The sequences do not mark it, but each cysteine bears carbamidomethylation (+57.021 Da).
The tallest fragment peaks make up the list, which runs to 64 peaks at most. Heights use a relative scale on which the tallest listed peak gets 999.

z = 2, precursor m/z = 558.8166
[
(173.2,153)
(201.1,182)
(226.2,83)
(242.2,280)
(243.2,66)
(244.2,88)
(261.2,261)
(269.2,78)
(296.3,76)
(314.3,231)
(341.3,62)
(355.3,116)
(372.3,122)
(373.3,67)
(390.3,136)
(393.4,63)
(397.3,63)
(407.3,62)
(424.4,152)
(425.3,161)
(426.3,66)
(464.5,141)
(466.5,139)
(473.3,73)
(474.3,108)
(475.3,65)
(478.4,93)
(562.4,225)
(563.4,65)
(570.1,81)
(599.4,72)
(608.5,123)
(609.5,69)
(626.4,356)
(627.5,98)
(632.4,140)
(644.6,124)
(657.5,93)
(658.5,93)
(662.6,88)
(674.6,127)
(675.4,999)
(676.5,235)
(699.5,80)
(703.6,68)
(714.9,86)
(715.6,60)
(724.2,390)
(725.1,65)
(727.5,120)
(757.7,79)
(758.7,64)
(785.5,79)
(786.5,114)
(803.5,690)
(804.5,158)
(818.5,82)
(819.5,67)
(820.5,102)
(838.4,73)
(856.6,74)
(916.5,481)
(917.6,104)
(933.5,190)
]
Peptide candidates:
- SLLQIATENK 0.99
Formula: C48H85N13O17 | Calculated monoisotopic mass: 1115.6186 Da | Mass error: +0.0 ppm | Intensity explained: 61% | Bonds covered: 7 of 9 | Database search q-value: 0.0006 | Protein: 2Fe-2S ferredoxin-type domain-containing protein (B9G79_12800, A0A1Z3NA78) | Precursor neutral mass: 1115.619 Da | Order not fixed by the main ion series: S1-L2, N9-K10
Peaks accounted for:
173.2: a2
201.1: b2
244.2: y2-NH3
261.2: y2
296.3: b3-H2O
314.3: b3
390.3: y3
424.4: b4-H2O
425.3: b4-NH3
473.3: y4-H2O
474.3: y4-NH3
562.4: y5
563.4: y5 isotope
608.5: b6-H2O
626.4: b6
627.5: b6 isotope
657.5: y6-H2O
675.4: y6
676.5: y6 isotope
699.5: a7
727.5: b7
785.5: y7-H2O
786.5: y7-NH3
803.5: y7
804.5: y7 isotope
856.6: b8
916.5: y8
917.6: y8 isotope

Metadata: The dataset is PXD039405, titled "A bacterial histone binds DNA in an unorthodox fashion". Sample details: organism: Bdellovibrio bacteriovorus; material: cells; extract: sucrose gradient top fraction (soluble cytosolic proteins); method: LTQ Orbitrap Velos, CID, 120 min stepped gradient. Digestion enzyme: trypsin. Fragmented using CID. Fragment tolerance: 0.5 m/z.